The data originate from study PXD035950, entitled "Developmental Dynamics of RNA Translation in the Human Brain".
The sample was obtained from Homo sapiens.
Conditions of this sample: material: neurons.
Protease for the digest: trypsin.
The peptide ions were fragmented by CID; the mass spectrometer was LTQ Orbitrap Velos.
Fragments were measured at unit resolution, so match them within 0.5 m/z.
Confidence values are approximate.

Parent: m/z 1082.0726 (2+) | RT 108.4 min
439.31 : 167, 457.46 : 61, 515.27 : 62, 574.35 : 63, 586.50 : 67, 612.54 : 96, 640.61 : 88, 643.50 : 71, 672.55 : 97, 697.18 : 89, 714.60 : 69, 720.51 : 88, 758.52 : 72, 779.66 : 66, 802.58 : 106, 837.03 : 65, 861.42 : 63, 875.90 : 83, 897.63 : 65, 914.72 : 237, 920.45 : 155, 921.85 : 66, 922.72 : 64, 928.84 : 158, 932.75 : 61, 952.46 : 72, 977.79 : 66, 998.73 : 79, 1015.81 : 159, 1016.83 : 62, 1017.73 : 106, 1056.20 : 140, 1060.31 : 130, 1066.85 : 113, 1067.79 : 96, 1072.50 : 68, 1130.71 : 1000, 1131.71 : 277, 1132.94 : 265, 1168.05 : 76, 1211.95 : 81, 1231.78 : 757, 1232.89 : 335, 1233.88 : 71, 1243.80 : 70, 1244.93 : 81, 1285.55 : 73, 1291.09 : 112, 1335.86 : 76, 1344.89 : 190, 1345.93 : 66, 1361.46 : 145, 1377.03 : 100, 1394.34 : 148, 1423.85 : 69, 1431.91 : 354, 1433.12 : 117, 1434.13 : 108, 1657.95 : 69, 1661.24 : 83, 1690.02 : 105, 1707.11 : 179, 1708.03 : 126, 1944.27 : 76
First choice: ATAGGVFQSITPIEIDM[+15.9949]IVGK (90%)
Modifications: oxidation on M17
Calculated mass: 2162.1293 Da
Precursor error: +0.6 ppm
Backbone bonds with an ion: 6 of 20
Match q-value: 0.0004
Measured neutral mass: 2162.131 Da
Order not fixed by the main ion series: A1-V6, F7-Q8, P12-I13, E14-K21
Ion assignments:
439.31 : 167 = b6-H2O, 457.46 : 61 = b6, 515.27 : 62 = none, 574.35 : 63 = none, 586.50 : 67 = b7-H2O, 612.54 : 96 = none, 640.61 : 88 = none, 643.50 : 71 = none, 672.55 : 97 = none, 697.18 : 89 = none, 714.60 : 69 = b8-H2O, 720.51 : 88 = none, 758.52 : 72 = none, 779.66 : 66 = none, 802.58 : 106 = b9-NH3, 837.03 : 65 = none, 861.42 : 63 = none, 875.90 : 83 = none, 897.63 : 65 = none, 914.72 : 237 = b10-H2O, 920.45 : 155 = y8, 921.85 : 66 = none, 922.72 : 64 = none, 928.84 : 158 = none, 932.75 : 61 = none, 952.46 : 72 = none, 977.79 : 66 = none, 998.73 : 79 = none, 1015.81 : 159 = none, 1016.83 : 62 = none, 1017.73 : 106 = none, 1056.20 : 140 = none, 1060.31 : 130 = none, 1066.85 : 113 = none, 1067.79 : 96 = none, 1072.50 : 68 = none, 1130.71 : 1000 = y10, 1131.71 : 277 = y10 M+1, 1132.94 : 265 = none, 1168.05 : 76 = none, 1211.95 : 81 = none, 1231.78 : 757 = y11, 1232.89 : 335 = y11 M+1, 1233.88 : 71 = none, 1243.80 : 70 = b13, 1244.93 : 81 = none, 1285.55 : 73 = none, 1291.09 : 112 = none, 1335.86 : 76 = none, 1344.89 : 190 = y12, 1345.93 : 66 = y12 M+1, 1361.46 : 145 = none, 1377.03 : 100 = none, 1394.34 : 148 = none, 1423.85 : 69 = none, 1431.91 : 354 = y13, 1433.12 : 117 = none, 1434.13 : 108 = none, 1657.95 : 69 = none, 1661.24 : 83 = none, 1690.02 : 105 = y15-NH3, 1707.11 : 179 = y15, 1708.03 : 126 = y15 M+1, 1944.27 : 76 = none